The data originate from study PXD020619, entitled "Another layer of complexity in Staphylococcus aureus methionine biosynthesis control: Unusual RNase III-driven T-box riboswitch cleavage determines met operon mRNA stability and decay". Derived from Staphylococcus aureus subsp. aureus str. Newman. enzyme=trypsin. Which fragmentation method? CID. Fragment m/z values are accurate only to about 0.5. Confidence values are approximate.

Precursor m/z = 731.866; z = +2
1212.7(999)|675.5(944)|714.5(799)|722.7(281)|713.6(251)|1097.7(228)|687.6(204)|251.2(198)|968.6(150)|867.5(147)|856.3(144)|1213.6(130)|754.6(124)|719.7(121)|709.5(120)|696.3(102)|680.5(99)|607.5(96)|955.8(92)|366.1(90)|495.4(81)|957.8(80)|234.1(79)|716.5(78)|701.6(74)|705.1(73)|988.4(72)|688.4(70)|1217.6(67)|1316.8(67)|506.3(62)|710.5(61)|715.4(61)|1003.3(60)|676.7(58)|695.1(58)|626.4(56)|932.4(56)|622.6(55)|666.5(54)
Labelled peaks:
506.3 y4
607.5 y5 +T
754.6 y6 +F
867.5 y7 +L
968.6 y8 +T
1097.7 y9 +E
1212.7 y10 +D
675.5 y11 2+ +H
251.2 b2 +LH
366.1 b3 +D
495.4 b4 +E
709.5 b6 +TL
856.3 b7 +F
1217.6 b10 +TEM
1316.8 b11 +V
666.5 y11-H2O 2+
722.7 precursor-H2O 2+
710.5 b6 13C
1213.6 y10 13C
Candidates:
1) LHDETLFTEMVK | 99%
Calculated mass: 1461.7174 Da
Intensity explained: 61%
From protein: Phage cI-like repressor (NWMN_1921, A0A0H3KDZ7)
Residues: 137-148